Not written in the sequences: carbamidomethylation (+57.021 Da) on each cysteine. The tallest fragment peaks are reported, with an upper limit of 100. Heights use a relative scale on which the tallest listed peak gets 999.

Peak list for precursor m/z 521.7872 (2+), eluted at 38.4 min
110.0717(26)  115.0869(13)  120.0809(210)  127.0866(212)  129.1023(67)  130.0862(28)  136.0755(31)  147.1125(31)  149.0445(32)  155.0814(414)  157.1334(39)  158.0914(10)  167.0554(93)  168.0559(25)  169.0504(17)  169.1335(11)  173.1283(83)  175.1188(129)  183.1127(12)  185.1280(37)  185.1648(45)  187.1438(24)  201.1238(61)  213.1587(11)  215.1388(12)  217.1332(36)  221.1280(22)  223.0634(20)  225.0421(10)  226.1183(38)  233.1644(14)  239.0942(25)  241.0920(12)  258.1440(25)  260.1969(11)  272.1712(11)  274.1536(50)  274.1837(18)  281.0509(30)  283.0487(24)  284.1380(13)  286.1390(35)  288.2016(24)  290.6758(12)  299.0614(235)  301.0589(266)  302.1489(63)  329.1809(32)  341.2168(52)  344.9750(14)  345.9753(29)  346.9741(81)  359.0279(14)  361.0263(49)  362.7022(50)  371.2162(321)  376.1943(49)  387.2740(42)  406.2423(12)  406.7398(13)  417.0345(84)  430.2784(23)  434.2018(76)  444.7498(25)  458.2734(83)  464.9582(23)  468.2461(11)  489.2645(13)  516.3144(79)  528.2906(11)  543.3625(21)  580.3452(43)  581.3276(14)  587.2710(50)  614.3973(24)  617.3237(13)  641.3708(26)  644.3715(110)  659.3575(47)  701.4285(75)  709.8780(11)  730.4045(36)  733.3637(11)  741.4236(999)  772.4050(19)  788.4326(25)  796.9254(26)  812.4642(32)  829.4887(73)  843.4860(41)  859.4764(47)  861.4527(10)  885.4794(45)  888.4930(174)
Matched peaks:
F immonium 120.0809
a2 127.0866
b2 155.0814
y1-NH3 158.0914
y1 175.1188
internal LV-CO 185.1648
internal LV 213.1587
internal PQ 226.1183
a3 274.1536
y2 274.1837
b3-H2O 284.1380
b3 302.1489
y6-NH3 2+ 362.7022
y6 2+ 371.2162
y3 387.2740
y7 2+ 444.7498
internal PQEL 468.2461
y4 516.3144
y5 644.3715
y6 741.4236
y7 888.4930
Proposed sequence: GPFPQELVR
Match confidence: favoured, 70%
Also possible: GPFPQQ[Deamidated]LVR (outside chance, 20%)
The evidence is split between these peptides.
Neutral mass: 1041.560 Da

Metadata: Taxonomy: Homo sapiens. The proteins were cleaved with trypsin. The fragmentation method was HCD.